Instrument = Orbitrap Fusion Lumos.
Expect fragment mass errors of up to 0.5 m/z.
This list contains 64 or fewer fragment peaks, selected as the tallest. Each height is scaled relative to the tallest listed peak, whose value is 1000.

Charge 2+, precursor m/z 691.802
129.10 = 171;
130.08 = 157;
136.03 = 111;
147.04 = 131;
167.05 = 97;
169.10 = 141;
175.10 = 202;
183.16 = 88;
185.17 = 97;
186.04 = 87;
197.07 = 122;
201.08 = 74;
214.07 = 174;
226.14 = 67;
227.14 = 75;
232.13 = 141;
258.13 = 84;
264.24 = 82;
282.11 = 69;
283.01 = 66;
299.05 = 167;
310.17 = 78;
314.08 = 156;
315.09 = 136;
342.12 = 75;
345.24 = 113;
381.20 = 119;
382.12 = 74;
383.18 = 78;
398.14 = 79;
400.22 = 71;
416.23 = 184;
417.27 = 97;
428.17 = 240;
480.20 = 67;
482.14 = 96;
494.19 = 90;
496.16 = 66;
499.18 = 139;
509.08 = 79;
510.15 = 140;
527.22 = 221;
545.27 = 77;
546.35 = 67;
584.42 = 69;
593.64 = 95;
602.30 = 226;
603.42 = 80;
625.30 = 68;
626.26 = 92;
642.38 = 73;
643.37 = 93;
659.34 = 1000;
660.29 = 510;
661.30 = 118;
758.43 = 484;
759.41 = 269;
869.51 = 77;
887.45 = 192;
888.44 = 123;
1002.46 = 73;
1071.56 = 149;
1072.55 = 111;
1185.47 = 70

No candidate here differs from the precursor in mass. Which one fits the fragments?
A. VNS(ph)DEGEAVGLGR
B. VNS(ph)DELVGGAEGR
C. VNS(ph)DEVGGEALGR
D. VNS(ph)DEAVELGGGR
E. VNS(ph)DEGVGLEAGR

C, i.e. VNS(ph)DEVGGEALGR.

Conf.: confident, 99%
Assignments: 175.10 [y1], 197.07 [b2-NH3], 214.07 [b2], 232.13 [y2], 345.24 [y3], 381.20 [b3], 398.14 [b4-H3PO4], 416.23 [y4], 496.16 [b4], 527.22 [b5-H3PO4], 545.27 [y5], 584.42 [y6-H2O], 602.30 [y6], 603.42 [y6 isotope], 625.30 [b5], 626.26 [b6-H3PO4], 659.34 [y7], 660.29 [y7 isotope], 758.43 [y8], 759.41 [y8 isotope], 887.45 [y9], 888.44 [y9 isotope], 1002.46 [y10], 1071.56 [y11-H3PO4], 1072.55 [y11-H3PO4 isotope], 1185.47 [y12-H3PO4]